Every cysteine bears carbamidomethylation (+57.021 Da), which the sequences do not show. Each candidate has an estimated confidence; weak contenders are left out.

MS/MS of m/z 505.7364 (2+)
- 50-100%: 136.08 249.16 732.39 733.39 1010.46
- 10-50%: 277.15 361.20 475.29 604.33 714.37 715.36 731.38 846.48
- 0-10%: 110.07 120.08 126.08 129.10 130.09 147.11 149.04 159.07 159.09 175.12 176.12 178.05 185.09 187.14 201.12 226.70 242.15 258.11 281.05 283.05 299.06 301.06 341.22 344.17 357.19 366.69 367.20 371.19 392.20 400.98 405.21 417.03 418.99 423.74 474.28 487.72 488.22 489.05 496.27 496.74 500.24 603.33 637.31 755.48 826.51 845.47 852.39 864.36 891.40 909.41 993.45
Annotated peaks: {"y1 +K": 147.11, "y4 +HSE": 500.24, "y5 +H": 637.31, "y7 +TN": 852.39, "y8 +G": 909.41, "b2 +TG": 159.07, "b8": 864.36, "y1-H2O": 129.10, "y1-NH3": 130.09, "y8-H2O": 891.40, "precursor-H2O^2+": 496.74, "precursor": 1010.46, "H immonium": 110.07}
Rank 1: TGTNHHSEK, more likely than not

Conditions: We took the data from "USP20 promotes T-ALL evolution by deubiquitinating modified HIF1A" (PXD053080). The sample comes from Homo sapiens. The study asks which substrates the deubiquitinase USP20 binds in T-cell acute lymphoblastic leukemia, with HIF1A as the candidate. Digested with trypsin. Acquisition instrument: Orbitrap Exploris 480. Processing: isotope clusters collapsed and converted to charge 1; other peaks left as measured.